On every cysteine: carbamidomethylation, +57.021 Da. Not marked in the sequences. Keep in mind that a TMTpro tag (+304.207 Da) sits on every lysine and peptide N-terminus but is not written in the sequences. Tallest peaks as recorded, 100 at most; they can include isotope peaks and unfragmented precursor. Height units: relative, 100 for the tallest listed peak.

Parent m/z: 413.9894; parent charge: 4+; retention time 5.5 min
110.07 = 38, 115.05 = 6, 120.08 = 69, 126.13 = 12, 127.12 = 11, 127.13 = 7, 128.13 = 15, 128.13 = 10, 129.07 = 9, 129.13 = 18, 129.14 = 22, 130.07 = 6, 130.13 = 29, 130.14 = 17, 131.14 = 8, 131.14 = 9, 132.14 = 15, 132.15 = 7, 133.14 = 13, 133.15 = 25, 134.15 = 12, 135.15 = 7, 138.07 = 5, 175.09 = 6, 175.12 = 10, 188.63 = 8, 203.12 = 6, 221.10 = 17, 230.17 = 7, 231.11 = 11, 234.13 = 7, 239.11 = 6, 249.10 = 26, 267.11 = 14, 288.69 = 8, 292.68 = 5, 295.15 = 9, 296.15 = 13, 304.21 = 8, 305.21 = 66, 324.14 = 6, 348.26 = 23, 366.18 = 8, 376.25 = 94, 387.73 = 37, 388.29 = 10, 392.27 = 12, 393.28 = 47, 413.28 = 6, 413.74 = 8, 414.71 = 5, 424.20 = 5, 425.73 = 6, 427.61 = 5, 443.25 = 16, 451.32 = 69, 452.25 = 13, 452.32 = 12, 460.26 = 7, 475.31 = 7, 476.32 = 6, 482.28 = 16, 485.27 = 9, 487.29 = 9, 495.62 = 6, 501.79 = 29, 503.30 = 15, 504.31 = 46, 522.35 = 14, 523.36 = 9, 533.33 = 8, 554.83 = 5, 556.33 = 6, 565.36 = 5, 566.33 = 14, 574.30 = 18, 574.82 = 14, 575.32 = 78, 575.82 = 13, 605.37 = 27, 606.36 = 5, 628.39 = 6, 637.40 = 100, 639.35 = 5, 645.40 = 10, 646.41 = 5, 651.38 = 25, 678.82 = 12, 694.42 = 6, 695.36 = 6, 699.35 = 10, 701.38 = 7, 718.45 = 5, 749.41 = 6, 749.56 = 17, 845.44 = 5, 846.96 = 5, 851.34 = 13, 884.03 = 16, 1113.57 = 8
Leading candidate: AQFVEHWK
Match confidence: 0.99
Other candidates: none
PTMs: only the fixed ones
Molecular formula: C66[13C]14H119N15[15N]4O18
Precursor mass error: -2.8 ppm
Backbone bonds with an ion: 7 of 7
Protein: Spectrin alpha chain, non-erythrocytic 1 (SPTAN1, Q13813)
Species: Homo sapiens
Peptide ends: one end was not made by the enzyme
Residues whose order the peaks leave open: none
Matched peaks:
y2: 637.40
b1: 376.25
y6++: 575.32
imm. F: 120.08
y1: 451.32
cleaved tag: 305.21
b2: 504.31
imm. H: 110.07
y3++: 387.73
reporter ion: 130.13
y5++: 501.79
internal EH-H2O: 249.10
reporter ion: 133.15
b3: 651.38
a1: 348.26
reporter ion: 129.14
reporter ion: 129.13
reporter ion: 130.14
y4-H2O++: 443.25
reporter ion: 128.13
reporter ion: 132.14
internal EH: 267.11
internal HW-CO: 296.15
reporter ion: 133.14
y4++: 452.25
y6++ iso1: 575.82
reporter ion: 126.13
y1 iso1: 452.32
reporter ion: 134.15
reporter ion: 127.12
reporter ion: 128.13
b2-NH3: 487.29
reporter ion: 131.14
reporter ion: 131.14
reporter ion: 132.15
reporter ion: 135.15
reporter ion: 127.13
internal EH-CO: 239.11
internal HW: 324.14
y7++: 639.35

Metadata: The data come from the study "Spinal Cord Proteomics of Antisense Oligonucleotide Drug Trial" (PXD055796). The origin of the sample is Homo sapiens. Conditions of this sample: run type: fraction series; material: spinal cord tissue; extract: high-pH reversed-phase peptide fraction; fraction: 05. The proteins were cleaved with trypsin. Acquired on Orbitrap Astral with HCD.